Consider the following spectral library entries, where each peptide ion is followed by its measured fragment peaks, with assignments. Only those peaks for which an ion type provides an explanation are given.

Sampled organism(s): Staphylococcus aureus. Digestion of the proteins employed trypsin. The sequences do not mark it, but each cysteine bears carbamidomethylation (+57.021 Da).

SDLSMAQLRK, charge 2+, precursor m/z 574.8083
84.045,6[imm Q-NH3]  84.082,22[imm K-NH3]  86.097,100[imm L/I]  101.071,6[imm Q]
104.053,4[imm M]  112.088,4[imm R-NH3]  129.103,29[y1-H2O]  130.087,7[y1-NH3]
147.113,16[y1]  173.128,15[LS-CO internal]  175.072,12[a2]  201.123,13[LS internal]
203.066,24[b2]  298.139,5[b3-H2O]  303.213,8[y2]  316.149,16[b3]
385.172,16[b4-H2O]  403.182,13[b4]  416.299,6[y3]  417.236,16[y7²⁺]
473.779,23[y8²⁺]  544.355,13[y4]  565.805,7[precursor-H2O²⁺]  598.367,4[y5-NH3]
615.394,45[y5]  746.432,39[y6]  815.453,5[y7-H2O]  816.432,5[y7-NH3]
833.465,58[y7]  946.551,12[y8]
Posterior probability: 99%

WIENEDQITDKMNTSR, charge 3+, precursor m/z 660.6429
159.092,53[imm W]  175.120,15[y1]  215.139,8[IT internal]  226.082,8[EN-H2O internal]
244.093,11[EN internal]  262.150,9[y2]  272.176,100[a2]  300.171,11[b2]
363.199,8[y3]  368.691,5[y6²⁺]  476.732,9[y8²⁺]  477.241,18[y4]
487.179,7[NEDQ internal]  525.244,6[b4-H2O]  588.788,13[y10-NH3²⁺]  597.302,12[y10²⁺]
608.279,21[y5]  654.812,13[y11²⁺]  655.316,16[y11²⁺ 13C]  710.330,5[y12-H2O²⁺]
719.337,13[y12²⁺]  736.371,21[y6]  767.842,6[y13-NH3²⁺]  776.354,28[y13²⁺]
831.872,38[y14-H2O²⁺]  840.878,70[y14²⁺]  851.401,17[y7]  897.415,29[y15²⁺]
952.452,52[y8]  1065.537,23[y9]  1193.594,11[y10]  1308.618,5[y11]
1437.674,5[y12]
Posterior probability: 99%

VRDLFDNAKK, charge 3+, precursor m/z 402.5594
84.081,33[imm K-NH3]  86.097,44[imm L/I]  87.056,8[imm N]  88.040,4[imm D]
120.081,100[b2-NH3²⁺]  129.103,49[y1-H2O]  130.086,9[y1-NH3]  147.113,13[y1]
200.140,10[AK internal]  230.077,5[DN internal]  230.647,5[y4²⁺]  275.208,8[y2]
288.161,4[y5²⁺]  346.246,12[y3]  361.694,3[y6²⁺]  371.204,36[b3]
443.261,7[y4-NH3]  456.294,15[a4]  460.288,15[y4]  484.288,56[b4]
558.289,8[y5-NH3]  575.315,20[y5]  631.355,12[b5]  746.383,10[b6]
Posterior probability: 99%

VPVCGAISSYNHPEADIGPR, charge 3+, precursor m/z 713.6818
169.134,59[a2]  175.119,13[y1]  197.128,54[b2]  289.097,11[CGA internal]
357.160,18[PVC internal]  388.165,10[VCGA internal]  427.721,12[y8²⁺]  442.277,65[y4]
598.304,11[PVCGAI internal]  680.659,42[y19³⁺]  721.840,25[y13²⁺]  778.388,22[y14²⁺]
813.900,12[y15²⁺]  842.405,34[y16²⁺]  854.439,100[y8]  913.916,13[y17-NH3²⁺]
922.423,50[y17²⁺]  922.924,66[y17²⁺ 13C]  971.961,28[y18²⁺]  991.490,10[y9]
1105.541,12[y10]
Posterior probability: 99%

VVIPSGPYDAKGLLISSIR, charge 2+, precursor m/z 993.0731
171.149,11[a2]  175.120,4[y1]  185.092,2[PS internal]  199.145,40[b2]
242.115,3[PSG internal]  312.229,5[b3]  375.238,2[y3]  462.268,6[y4]
535.326,2[b6-H2O]  575.356,7[y5]  617.260,7[PSGPYD internal]  688.437,3[y6]
716.916,3[y13²⁺]  717.412,4[y13²⁺ 13C]  745.426,11[y14²⁺]  788.942,4[y15²⁺]
789.445,6[y15²⁺ 13C]  828.462,4[y16-H2O²⁺]  828.959,5[y16-NH3²⁺]  837.468,100[y16²⁺]
858.548,10[y8]  894.013,20[y17²⁺]  986.643,6[y9]  1057.675,19[y10]
1172.705,5[y11]  1432.831,8[y13]  1489.835,3[y14]  1490.850,3[y14 13C]
1576.872,7[y15]  1673.928,40[y16]
Posterior probability: 99%